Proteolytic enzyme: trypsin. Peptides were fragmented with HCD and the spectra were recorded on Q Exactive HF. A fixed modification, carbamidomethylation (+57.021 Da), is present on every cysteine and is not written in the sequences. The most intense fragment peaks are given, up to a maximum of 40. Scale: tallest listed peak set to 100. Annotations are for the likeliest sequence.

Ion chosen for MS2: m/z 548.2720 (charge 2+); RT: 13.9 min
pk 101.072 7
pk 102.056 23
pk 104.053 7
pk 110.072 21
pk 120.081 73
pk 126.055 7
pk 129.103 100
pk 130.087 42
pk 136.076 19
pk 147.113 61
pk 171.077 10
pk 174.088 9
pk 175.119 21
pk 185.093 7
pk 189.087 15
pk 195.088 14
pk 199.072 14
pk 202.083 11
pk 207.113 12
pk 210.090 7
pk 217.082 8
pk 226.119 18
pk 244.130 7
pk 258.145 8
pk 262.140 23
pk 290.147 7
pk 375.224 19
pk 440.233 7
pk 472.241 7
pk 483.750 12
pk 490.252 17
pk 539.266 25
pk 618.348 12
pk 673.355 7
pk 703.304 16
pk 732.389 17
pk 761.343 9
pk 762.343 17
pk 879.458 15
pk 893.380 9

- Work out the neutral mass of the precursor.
  Evaluating 2 × (m/z − 1.00728) gives 1094.529 Da.

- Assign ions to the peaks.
  102.056: a1
120.081: imm F
129.103: y1-H2O
130.087: y1-NH3
147.113: y1
189.087: a2
199.072: b2-H2O
217.082: b2
244.130: y2-H2O
262.140: y2
375.224: y3
440.233: y7²⁺
472.241: y4-H2O
483.750: y8²⁺
490.252: y4
539.266: p-H2O²⁺
618.348: y5
703.304: b6-H2O
732.389: y6
879.458: y7

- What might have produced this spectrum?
  ESFNKDLDK
Confidence: 99%
Next best: none

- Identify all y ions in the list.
  y1, y2, y3, y4, y5, y6, y7 and y8.